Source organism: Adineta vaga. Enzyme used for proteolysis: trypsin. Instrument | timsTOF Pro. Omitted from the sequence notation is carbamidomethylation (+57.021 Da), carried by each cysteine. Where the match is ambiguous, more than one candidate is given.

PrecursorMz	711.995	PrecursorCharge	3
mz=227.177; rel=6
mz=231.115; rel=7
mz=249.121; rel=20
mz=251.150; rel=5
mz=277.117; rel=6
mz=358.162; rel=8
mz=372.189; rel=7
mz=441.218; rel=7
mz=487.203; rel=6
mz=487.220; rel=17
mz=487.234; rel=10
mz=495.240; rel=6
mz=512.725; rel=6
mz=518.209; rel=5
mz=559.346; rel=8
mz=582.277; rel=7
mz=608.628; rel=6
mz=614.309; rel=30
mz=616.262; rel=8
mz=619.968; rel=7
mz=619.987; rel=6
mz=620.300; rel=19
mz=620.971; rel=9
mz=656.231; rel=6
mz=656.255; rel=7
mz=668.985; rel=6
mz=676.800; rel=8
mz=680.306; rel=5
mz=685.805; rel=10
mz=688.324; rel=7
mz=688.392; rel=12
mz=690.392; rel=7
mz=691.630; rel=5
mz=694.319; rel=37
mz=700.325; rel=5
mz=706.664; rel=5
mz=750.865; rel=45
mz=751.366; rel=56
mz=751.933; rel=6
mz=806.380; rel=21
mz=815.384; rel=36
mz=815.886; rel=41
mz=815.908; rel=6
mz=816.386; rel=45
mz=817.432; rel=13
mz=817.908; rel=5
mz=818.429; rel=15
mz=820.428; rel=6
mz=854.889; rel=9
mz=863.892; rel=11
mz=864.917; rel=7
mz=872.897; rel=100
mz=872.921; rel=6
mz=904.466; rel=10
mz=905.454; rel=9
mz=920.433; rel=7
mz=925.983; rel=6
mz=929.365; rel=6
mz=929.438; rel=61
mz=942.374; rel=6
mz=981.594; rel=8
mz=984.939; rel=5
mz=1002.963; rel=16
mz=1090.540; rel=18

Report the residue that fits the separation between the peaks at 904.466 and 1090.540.
The gap is 186.074, which matches tryptophan (W), residue mass 186.079.

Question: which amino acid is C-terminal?
It is lysine (K).

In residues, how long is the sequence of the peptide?
Length: 17 residues.

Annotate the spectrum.
- 249.121: a2
- 277.117: b2
- 358.162: int LDE
- 372.189: b3-H2O
- 487.203: int EELD
- 487.220: b4-H2O
- 559.346: y5
- 614.309: y10++
- 616.262: b5-H2O
- 668.985: y16+++
- 685.805: y11-NH3++
- 688.392: y6
- 694.319: y11++
- 750.865: y12++
- 751.366: y12++ 13C
- 806.380: y13-H2O++
- 815.384: y13++
- 815.886: y13++ 13C
- 816.386: y13++ 13C2
- 817.432: y7
- 863.892: y14-H2O++
- 872.897: y14++
- 904.466: y8
- 920.433: y15-H2O++
- 929.438: y15++
- 1002.963: y16++
- 1090.540: y9

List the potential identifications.
EFLDELCHWSEELDLAK
Probability correct: 99%